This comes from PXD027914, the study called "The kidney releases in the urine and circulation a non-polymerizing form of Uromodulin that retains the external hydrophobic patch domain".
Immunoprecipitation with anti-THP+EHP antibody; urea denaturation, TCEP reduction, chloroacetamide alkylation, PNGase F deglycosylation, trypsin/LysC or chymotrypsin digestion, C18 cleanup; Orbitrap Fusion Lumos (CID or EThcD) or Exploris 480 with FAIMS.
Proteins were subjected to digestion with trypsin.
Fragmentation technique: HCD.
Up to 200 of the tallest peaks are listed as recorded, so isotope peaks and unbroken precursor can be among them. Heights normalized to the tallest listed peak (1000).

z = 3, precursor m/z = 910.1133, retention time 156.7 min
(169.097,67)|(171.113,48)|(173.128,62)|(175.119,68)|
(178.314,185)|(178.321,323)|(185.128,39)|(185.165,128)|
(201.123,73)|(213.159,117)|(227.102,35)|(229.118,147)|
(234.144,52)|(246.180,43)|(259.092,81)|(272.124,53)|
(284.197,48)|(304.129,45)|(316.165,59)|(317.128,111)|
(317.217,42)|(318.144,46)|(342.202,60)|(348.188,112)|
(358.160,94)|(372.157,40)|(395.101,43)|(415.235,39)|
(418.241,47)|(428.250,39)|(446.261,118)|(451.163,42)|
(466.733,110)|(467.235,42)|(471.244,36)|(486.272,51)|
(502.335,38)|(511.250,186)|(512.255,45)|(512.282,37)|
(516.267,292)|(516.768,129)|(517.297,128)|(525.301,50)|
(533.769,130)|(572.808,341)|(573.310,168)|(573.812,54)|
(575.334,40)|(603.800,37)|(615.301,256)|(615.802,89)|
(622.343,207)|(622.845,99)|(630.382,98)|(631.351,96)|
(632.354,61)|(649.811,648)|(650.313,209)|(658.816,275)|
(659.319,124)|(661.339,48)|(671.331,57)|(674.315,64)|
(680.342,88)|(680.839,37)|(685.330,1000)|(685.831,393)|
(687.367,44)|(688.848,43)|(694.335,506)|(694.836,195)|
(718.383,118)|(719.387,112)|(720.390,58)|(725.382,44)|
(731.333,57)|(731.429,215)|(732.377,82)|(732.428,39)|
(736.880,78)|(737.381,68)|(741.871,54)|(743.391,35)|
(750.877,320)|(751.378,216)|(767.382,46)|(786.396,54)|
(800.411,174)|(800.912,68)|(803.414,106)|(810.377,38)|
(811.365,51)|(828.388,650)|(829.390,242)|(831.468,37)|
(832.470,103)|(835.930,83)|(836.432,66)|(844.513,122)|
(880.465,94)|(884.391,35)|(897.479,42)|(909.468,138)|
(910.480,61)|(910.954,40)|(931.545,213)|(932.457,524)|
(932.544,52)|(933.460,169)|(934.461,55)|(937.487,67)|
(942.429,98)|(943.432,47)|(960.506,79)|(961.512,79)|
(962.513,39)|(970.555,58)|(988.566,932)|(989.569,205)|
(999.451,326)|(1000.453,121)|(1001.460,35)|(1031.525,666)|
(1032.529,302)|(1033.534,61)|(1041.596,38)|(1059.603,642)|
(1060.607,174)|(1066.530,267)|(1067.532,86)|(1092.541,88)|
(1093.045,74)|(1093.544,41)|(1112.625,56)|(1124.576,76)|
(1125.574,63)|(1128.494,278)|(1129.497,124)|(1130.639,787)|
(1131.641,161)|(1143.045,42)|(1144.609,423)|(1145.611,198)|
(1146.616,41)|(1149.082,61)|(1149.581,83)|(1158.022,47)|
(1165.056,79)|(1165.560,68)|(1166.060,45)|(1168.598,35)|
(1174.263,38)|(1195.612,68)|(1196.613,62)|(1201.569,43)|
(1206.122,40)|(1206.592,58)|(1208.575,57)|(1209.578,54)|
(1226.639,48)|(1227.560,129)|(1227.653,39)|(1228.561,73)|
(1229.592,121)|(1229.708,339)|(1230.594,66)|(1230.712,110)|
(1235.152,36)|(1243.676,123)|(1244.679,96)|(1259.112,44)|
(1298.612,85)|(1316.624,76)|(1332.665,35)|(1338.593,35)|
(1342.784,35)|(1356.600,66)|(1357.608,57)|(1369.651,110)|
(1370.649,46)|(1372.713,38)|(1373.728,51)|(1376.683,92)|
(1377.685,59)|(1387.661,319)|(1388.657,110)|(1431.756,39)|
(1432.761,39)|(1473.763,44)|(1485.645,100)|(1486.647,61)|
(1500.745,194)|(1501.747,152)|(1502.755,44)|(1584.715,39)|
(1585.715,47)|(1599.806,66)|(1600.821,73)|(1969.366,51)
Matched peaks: -
Suggested sequence: unidentified
Precursor neutral mass: 2727.318 Da